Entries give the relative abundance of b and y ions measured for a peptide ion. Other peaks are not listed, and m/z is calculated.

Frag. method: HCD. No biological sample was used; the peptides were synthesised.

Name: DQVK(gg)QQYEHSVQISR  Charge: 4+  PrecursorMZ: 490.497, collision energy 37
<pre>
175.119;38 (y1)
244.093;88 (b2)
262.151;36 (y2)
293.153;4 (b4^2)
343.161;11 (b3)
357.182;2 (b5^2)
375.235;44 (y3)
413.730;37 (y7^2)
478.251;9 (y8^2)
503.294;53 (y4)
559.783;16 (y9^2)
602.362;40 (y5)
623.812;3 (y10^2)
687.842;5 (y11^2)
689.394;100 (y6)
826.453;37 (y7)
955.496;16 (y8)
1118.559;7 (y9)
1246.617;2 (y10)
</pre>

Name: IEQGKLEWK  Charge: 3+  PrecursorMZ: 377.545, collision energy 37
<pre>
147.113;80 (y1)
243.134;23 (b2)
333.192;100 (y2)
352.211;1 (y5^2)
380.721;2 (y6^2)
462.235;18 (y3)
556.309;8 (b5)
575.319;31 (y4)
703.414;5 (y5)
760.435;22 (y6)
</pre>

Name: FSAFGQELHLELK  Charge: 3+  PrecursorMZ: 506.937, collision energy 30
<pre>
147.113;24 (y1)
235.108;41 (b2)
260.197;44 (y2)
306.145;10 (b3)
320.195;2 (y5^2)
376.737;2 (y6^2)
389.239;14 (y3)
441.258;3 (y7^2)
502.324;22 (y4)
505.287;8 (y8^2)
533.798;81 (y9^2)
607.332;100 (y10^2)
639.382;36 (y5)
642.851;68 (y11^2)
686.367;55 (y12^2)
752.466;24 (y6)
881.509;31 (y7)
1009.568;9 (y8)
1066.589;49 (y9)
1213.658;7 (y10)
</pre>

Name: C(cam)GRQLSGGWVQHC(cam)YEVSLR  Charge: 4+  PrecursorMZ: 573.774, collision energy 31
<pre>
175.119;24 (y1)
251.613;41 (b4^2)
288.203;9 (y2)
308.155;24 (b5^2)
351.671;23 (b6^2)
374.160;16 (b3)
375.235;50 (y3)
380.182;7 (b7^2)
408.693;3 (b8^2)
463.724;2 (y7^2)
474.303;52 (y4)
492.907;2 (y11^3)
501.732;8 (b9^2)
502.219;78 (b4)
532.253;62 (y8^2)
551.267;10 (b10^2)
596.282;15 (y9^2)
603.346;36 (y5)
615.303;47 (b5)
645.817;64 (y10^2)
683.825;7 (b12^2)
692.346;6 (y17^3)
702.335;19 (b6)
711.353;18 (y18^3)
738.856;27 (y11^2)
759.357;22 (b7)
763.841;6 (b13^2)
766.409;47 (y6)
767.367;42 (y12^2)
795.878;100 (y13^2)
816.378;42 (b8)
839.394;67 (y14^2)
845.372;2 (b14^2)
909.894;3 (b15^2)
926.440;66 (y7)
1002.457;11 (b9)
1063.499;54 (y8)
1101.526;3 (b10)
1191.557;24 (y9)
1290.626;6 (y10)
</pre>

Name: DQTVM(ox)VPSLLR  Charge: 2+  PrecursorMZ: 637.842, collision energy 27
<pre>
175.119;11 (y1)
244.093;46 (b2)
288.203;6 (y2)
345.140;28 (b3)
401.287;1 (y3)
416.241;6 (y7^2)
444.209;9 (b4)
465.776;5 (y8^2)
488.319;4 (y4)
516.299;11 (y9^2)
580.329;2 (y10^2)
585.372;100 (y5)
591.244;12 (b5)
684.440;34 (y6)
690.313;7 (b6)
831.476;93 (y7)
930.544;31 (y8)
1031.592;32 (y9)
</pre>

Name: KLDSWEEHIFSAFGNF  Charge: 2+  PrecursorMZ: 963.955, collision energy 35
<pre>
166.086;13 (y1)
242.186;9 (b2)
280.129;17 (y2)
337.151;11 (y3)
357.213;18 (b3)
444.245;3 (b4)
484.219;11 (y4)
513.238;100 (b8^2)
555.256;3 (y5)
569.780;42 (b9^2)
630.325;5 (b5)
642.288;4 (y6)
643.314;23 (b10^2)
686.830;28 (b11^2)
722.349;23 (b12^2)
759.367;10 (b6)
789.357;2 (y7)
795.883;5 (b13^2)
824.394;4 (b14^2)
881.415;4 (b15^2)
888.410;29 (b7)
1025.469;52 (b8)
1039.500;4 (y9)
1138.553;32 (b9)
1285.621;11 (b10)
1297.585;3 (y11)
1372.653;4 (b11)
1443.690;3 (b12)
</pre>

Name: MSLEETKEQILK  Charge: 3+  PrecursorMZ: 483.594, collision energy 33
<pre>
147.113;41 (y1)
219.080;19 (b2)
260.197;31 (y2)
332.164;1 (b3)
373.281;6 (y3)
379.742;3 (y6^2)
430.266;15 (y7^2)
494.787;9 (y8^2)
501.340;10 (y4)
559.309;39 (y9^2)
615.851;38 (y10^2)
630.382;23 (y5)
659.367;100 (y11^2)
758.477;13 (y6)
859.525;22 (y7)
988.567;22 (y8)
1117.610;21 (y9)
</pre>